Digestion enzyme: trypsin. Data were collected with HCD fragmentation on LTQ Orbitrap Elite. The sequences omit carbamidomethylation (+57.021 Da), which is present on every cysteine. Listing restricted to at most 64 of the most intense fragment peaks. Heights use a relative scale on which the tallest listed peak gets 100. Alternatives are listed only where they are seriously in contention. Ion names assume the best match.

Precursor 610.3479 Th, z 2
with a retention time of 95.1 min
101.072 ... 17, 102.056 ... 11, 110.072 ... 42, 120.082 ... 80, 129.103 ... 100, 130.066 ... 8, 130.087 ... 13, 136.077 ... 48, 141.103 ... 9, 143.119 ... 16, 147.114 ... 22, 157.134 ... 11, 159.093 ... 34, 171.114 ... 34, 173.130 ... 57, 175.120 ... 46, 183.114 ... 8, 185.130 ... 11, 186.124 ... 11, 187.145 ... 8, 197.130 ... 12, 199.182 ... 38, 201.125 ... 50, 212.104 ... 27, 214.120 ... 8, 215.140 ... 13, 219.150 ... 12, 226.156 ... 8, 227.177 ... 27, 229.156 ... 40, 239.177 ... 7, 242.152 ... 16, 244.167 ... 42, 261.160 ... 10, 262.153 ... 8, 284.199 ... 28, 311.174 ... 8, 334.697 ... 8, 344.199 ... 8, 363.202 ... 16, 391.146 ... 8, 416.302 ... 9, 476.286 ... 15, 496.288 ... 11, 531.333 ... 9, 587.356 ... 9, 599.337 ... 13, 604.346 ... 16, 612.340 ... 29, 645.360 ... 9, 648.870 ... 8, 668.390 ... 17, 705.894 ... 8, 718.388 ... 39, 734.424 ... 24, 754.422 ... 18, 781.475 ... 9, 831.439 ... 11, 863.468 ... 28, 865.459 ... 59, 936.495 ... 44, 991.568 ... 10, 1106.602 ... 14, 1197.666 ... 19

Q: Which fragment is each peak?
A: 175.120 y1; 262.153 y2; 363.202 y3; 476.286 y4; 604.346 y5; 718.388 y6; 865.459 y7; 936.495 y8; 1106.602 y10; 171.114 b2; 284.199 b3; 143.119 a2; 242.152 int(GLA); 101.072 imm Q; 120.082 imm F

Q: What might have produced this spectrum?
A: {"LGLAFNQLTSR": "99%"}

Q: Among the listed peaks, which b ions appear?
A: b2 and b3.

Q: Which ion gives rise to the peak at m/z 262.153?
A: Ion y2 is the peak at m/z 262.153: the last 2 residues (SR), charge 1+.

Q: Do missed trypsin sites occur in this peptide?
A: The peptide contains none.

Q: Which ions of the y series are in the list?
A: y1, y2, y3, y4, y5, y6, y7, y8 and y10.